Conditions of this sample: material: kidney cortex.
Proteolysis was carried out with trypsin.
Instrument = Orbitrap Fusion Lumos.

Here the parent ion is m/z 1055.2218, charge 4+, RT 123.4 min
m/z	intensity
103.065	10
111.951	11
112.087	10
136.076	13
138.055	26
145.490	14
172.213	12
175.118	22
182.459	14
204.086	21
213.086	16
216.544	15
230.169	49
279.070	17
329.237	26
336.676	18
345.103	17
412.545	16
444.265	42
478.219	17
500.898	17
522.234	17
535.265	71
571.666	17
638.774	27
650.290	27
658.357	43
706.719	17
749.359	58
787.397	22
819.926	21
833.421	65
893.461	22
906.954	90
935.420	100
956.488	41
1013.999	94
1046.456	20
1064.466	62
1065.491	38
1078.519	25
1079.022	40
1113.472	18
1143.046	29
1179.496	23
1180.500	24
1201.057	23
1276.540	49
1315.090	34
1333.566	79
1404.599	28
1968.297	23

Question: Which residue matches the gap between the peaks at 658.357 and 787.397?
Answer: The gap equals 129.040 and corresponds to glutamate (E), which has a residue mass of 129.043.

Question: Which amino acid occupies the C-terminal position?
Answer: Arginine, written R.

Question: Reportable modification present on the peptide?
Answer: Yes, it has a TMT 6/10/11-plex tag on the N-terminus, a TMT 6/10/11-plex tag on K10 and carbamidomethylation on C32.

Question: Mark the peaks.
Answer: {"175.12": "y1", "535.27": "y4", "650.29": "y5", "749.36": "y6", "935.42": "y8", "1064.47": "y9", "1179.50": "y10", "1276.54": "y11", "638.77": "y11^2+", "1333.57": "y12", "1404.60": "y13", "329.24": "b1", "444.27": "b2", "658.36": "b4", "787.40": "b5", "1065.49": "b7", "833.42": "b10^2+", "906.95": "b11^2+", "956.49": "b12^2+", "1014.00": "b13^2+", "1078.52": "b14^2+", "1143.05": "b15^2+", "1315.09": "b19^2+", "1046.46": "y9-H2O", "213.09": "PD internal", "345.10": "DGGD internal", "112.09": "imm R-NH3", "136.08": "imm Y", "230.17": "cleaved tag", "1079.02": "b14^2+ isotope", "1180.50": "y10 isotope"}

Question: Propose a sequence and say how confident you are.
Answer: [+229.1629]-VDVDEYDENK[+229.1629]FVDEEDGGDGQAGPDEGEVDSC[+57.0215]LR
Confidence in the match: high, 99%

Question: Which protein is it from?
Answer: Actin related protein 2/3 complex subunit 5 (ARPC5, A0ABI7WD50), residues 14 to 47.